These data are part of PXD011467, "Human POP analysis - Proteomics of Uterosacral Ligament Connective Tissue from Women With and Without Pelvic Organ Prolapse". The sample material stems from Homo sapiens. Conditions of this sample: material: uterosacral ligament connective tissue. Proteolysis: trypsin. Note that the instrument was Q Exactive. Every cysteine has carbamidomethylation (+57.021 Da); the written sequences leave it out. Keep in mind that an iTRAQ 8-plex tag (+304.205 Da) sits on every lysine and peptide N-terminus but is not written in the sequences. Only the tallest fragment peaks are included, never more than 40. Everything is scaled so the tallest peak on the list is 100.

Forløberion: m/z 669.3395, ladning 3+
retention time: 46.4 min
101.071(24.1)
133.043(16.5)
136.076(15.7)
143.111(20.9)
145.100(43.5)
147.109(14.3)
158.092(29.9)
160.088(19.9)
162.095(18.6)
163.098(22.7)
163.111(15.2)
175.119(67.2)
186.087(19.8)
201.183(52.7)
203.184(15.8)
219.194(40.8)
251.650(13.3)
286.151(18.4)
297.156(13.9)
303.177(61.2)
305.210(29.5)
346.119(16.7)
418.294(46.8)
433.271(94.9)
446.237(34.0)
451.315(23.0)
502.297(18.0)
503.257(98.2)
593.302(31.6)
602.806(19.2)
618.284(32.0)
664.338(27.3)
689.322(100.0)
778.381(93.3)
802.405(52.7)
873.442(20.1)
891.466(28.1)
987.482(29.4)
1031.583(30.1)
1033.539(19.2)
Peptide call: QCANLQNAIADAEQR
Confidence in the match: 0.99
Formula: C74[13C]7H136N27[15N]O29S
Theoretical neutral mass: 2004.9954 Da
Precursor mass error: +0.6 ppm
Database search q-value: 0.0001
Protein: Keratin, type II cytoskeletal 5 (KRT5, P13647)
Location: 406-420
Precursor neutral mass: 2004.997 Da
Marked peaks: Imm-Q = 101.071 | Imm-C(cam) = 133.043 | y1-NH3 = 158.092 | y1 = 175.119 | int(AN) = 186.087 | y2-NH3 = 286.151 | y2 = 303.177 | intact tag = 305.210 | int(CAN) = 346.119 | b1 = 433.271 | y4 = 503.257 | b2 = 593.302 | y5 = 618.284 | b3 = 664.338 | y6 = 689.322 | b4 = 778.381 | y7 = 802.405 | y8 = 873.442 | b5 = 891.466 | y9 = 987.482